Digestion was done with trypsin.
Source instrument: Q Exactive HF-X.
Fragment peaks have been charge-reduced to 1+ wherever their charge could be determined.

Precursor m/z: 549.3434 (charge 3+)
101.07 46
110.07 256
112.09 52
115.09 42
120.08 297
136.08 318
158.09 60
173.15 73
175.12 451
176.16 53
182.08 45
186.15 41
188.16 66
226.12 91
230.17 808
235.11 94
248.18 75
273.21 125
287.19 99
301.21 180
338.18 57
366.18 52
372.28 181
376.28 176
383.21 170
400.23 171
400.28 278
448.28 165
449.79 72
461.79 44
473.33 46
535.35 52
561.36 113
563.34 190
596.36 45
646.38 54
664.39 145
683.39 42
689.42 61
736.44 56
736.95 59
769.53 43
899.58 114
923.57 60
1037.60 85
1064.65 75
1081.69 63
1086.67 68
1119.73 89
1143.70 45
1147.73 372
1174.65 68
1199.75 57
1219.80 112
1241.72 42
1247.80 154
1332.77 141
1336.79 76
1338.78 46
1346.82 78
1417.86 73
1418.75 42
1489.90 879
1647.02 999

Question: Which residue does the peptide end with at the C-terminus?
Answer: Arginine, R.

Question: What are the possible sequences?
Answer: (tmt)-AFLQTK(tmt)VPQR
ID confidence: very strong

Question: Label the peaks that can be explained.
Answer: {"Q immonium": 101.07, "R-NH3 immonium": 112.09, "F immonium": 120.08, "y1-NH3": 158.09, "y1": 175.12, "cleaved tag": 230.17, "a1": 273.21, "b1": 301.21, "y3-NH3": 383.21, "y3": 400.23, "b2": 448.28, "b3": 561.36, "b4": 689.42, "a6": 1119.73, "b6": 1147.73}

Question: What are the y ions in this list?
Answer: y1 and y3.

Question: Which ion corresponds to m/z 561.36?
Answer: At m/z 561.36: b3, corresponding to the first 3 residues (AFL), charge 1+.

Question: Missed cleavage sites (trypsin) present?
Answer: Yes; the enzyme missed 1, after K6.